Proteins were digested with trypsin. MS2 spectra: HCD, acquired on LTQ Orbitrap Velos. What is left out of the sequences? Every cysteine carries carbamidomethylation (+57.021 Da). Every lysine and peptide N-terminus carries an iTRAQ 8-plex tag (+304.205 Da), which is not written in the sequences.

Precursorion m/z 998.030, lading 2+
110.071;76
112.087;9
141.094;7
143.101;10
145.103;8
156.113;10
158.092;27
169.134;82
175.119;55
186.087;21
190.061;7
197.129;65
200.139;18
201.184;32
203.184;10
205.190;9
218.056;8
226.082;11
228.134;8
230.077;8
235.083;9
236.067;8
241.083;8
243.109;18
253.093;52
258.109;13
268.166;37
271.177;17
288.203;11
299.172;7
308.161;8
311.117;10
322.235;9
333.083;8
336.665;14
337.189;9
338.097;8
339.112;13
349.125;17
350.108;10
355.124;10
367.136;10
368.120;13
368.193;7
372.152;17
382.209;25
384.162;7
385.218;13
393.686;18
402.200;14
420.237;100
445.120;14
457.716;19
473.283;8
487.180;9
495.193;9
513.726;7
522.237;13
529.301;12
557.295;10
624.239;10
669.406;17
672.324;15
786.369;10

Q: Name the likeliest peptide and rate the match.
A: {"DHDNQEIAVPVANLR": "99%"}

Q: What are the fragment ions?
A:
y1 +R	175.119
y2 +L	288.203
y4 +AN	473.283
y6 +PV	669.406
b1 +D	420.237
b2 +H	557.295
b3 +D	672.324
b4 +N	786.369
y1-NH3	158.092
y2-NH3	271.177
y3-NH3	385.218
a2	529.301
internal-AVP	268.166
internal-ANL	299.172
internal-HDN	367.136
internal-NQE	372.152
internal-PVAN	382.209
internal-DNQE	487.180
internal-HDNQ	495.193
Imm-H	110.071
Imm-R-NH3	112.087